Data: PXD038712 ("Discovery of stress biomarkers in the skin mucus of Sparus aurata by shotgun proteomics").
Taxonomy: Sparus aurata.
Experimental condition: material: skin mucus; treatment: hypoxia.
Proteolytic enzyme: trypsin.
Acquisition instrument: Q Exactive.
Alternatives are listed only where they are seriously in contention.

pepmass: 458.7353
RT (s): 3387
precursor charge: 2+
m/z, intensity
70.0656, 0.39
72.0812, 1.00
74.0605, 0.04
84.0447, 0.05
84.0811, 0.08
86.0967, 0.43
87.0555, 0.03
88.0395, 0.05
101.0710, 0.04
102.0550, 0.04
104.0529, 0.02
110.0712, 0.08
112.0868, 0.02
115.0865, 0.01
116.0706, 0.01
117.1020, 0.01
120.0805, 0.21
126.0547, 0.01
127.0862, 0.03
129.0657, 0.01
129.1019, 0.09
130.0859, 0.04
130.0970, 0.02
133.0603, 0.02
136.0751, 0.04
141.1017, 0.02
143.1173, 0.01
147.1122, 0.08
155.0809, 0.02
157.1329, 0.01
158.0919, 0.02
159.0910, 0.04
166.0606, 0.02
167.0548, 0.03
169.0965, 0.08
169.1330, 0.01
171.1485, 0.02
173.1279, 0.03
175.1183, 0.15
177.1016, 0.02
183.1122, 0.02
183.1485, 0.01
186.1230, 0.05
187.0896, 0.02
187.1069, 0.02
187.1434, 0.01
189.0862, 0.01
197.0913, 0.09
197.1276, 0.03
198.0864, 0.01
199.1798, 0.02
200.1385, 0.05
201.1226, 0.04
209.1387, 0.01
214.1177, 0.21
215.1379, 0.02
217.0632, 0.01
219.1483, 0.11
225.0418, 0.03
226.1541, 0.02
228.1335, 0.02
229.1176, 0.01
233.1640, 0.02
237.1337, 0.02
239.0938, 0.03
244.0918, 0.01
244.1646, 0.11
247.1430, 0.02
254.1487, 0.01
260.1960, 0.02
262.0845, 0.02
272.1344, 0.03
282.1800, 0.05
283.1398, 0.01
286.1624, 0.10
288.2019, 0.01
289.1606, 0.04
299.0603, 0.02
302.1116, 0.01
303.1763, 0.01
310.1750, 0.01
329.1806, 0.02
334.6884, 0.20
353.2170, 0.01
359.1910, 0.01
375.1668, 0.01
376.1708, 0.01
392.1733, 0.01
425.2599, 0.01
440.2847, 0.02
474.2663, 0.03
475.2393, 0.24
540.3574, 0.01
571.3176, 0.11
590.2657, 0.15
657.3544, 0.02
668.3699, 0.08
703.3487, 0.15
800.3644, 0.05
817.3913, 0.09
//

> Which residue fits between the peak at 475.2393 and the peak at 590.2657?
A gap of 115.0264 fits aspartate (D), residue mass 115.0269.

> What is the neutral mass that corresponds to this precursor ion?
915.456 Da, which is the difference m/z − 1.00728 multiplied by 2.

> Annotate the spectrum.
y(1) +R: 175.1183
y(2) +N: 289.1606
y(3) +W: 475.2393
y(4) +D: 590.2657
y(5) +L: 703.3487
y(6) +N: 817.3913
b(2) +VN: 214.1177
y(1)-NH3: 158.0919
y(2)-NH3: 272.1344
y(6)-NH3: 800.3644
b(2)-NH3: 197.0913
b(3)-NH3: 310.1750
a(2): 186.1230
int NL-CO: 200.1385
int LD-CO: 201.1226
int NL: 228.1335
int LD: 229.1176
int DW: 302.1116
V immonium: 72.0812
L/I immonium: 86.0967
N immonium: 87.0555
D immonium: 88.0395
R-NH3 immonium: 112.0868
W immonium: 159.0910

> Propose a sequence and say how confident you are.
- VNLDWNR - secure

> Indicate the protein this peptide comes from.
Uncharacterized protein (A0A671W979), residues 504 to 510 (other genes whose proteins hold it: 34).

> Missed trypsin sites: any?
Zero.

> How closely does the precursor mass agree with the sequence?
The theoretical m/z is 458.7354, which gives an error of -0.2 ppm.